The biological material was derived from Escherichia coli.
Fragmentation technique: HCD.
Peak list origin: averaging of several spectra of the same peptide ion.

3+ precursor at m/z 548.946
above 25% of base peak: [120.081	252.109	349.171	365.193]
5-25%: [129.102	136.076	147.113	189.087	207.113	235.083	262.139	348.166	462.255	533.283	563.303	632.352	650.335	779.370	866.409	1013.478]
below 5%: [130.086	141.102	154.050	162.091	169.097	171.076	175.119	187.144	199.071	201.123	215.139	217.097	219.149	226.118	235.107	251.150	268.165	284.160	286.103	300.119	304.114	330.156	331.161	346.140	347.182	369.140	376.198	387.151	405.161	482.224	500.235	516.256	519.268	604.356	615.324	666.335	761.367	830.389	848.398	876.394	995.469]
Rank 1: NHIPAVFSESTISDK, 99%
Chemical formula: C72H113N19O25
Backbone bonds with an ion: 11 of 14
Order taken from the database: N1-H2, P4-A5, T11-I12
Assigned peaks: y1 147.113 | y2 262.139 | y3 349.171 | y5 563.303 | y6 650.335 | y7 779.370 | y8 866.409 | y9 1013.478 | b2 252.109 | b3 365.193 | b5 533.283 | b6 632.352 | y1-18 129.102 | y1-17 130.086 | y3-18 331.161 | y7-18 761.367 | y8-18 848.398 | b2-17 235.083 | b3-18 347.182 | b3-17 348.166 | b5-17 516.256 | b6-17 615.324 | a6 604.356 | PA-28 internal 141.102 | PA internal 169.097 | ST-18 internal 171.076 | TI-28 internal 187.144 | ST internal 189.087 | IS internal 201.123 | FS-28 internal 207.113 | TI internal 215.139 | FS-18 internal 217.097 | FS internal 235.107 | HI internal 251.150 | PAV internal 268.165 | SES-18 internal 286.103 | SES internal 304.114 | SEST internal 405.161 | imm. F 120.081